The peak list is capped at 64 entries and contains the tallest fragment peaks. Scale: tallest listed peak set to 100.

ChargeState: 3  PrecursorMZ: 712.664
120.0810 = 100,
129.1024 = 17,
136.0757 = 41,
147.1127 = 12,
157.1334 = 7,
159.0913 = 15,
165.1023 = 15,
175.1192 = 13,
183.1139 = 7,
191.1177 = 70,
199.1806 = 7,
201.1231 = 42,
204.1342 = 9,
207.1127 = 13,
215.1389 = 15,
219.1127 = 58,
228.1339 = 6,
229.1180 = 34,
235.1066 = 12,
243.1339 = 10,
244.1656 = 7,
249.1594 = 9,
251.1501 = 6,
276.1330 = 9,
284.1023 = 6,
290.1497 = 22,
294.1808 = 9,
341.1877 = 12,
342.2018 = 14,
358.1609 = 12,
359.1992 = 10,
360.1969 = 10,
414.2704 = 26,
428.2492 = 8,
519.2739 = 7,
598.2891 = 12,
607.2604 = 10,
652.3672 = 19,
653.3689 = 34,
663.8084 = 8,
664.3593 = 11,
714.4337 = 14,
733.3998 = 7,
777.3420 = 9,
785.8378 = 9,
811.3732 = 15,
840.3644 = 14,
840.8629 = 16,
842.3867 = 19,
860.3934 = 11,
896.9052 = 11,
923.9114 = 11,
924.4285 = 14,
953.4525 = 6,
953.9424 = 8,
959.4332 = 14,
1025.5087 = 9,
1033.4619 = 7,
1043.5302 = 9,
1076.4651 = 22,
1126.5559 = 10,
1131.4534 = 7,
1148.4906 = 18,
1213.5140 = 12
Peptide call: AFAYLEDLHSEFDEQHGK
Confidence: near certain, 99%
Formula: C96H134N24O32; Calculated monoisotopic mass: 2134.9596 Da; Matched intensity: 60%; Organism: Homo sapiens; Neutral mass: 2134.970 Da; Residues whose order the peaks leave open: A1-F2, E6-D7, S10-E11, F12-D13, E14-Q15
Annotation: {"Imm-F": 120.0810, "a2+": 191.1177, "b2+": 219.1127, "internal DL-CO": 201.1231, "Imm-Y": 136.0757, "internal DL": 229.1180, "y9+": 1076.4651, "b3+": 290.1497, "y14++": 842.3867, "y1-H2O+": 129.1024, "internal LE-CO": 215.1389, "y16++": 959.4332, "internal AY-CO": 207.1127, "internal LED": 358.1609, "y10+": 1213.5140, "y3+": 341.1877, "y1+": 147.1127, "y5+": 598.2891, "internal AY": 235.1066, "y7+": 860.3934, "y15++": 923.9114, "y10++": 607.2604, "internal LE": 243.1339, "y13++": 785.8378, "y2+": 204.1342, "y13-NH3++": 777.3420, "y11++": 663.8084, "internal LH": 251.1501}

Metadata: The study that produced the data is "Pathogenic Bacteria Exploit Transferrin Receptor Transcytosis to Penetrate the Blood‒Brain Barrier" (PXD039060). Sample origin: Homo sapiens. Protease for the digest: trypsin. These are HCD spectra acquired on Q Exactive HF.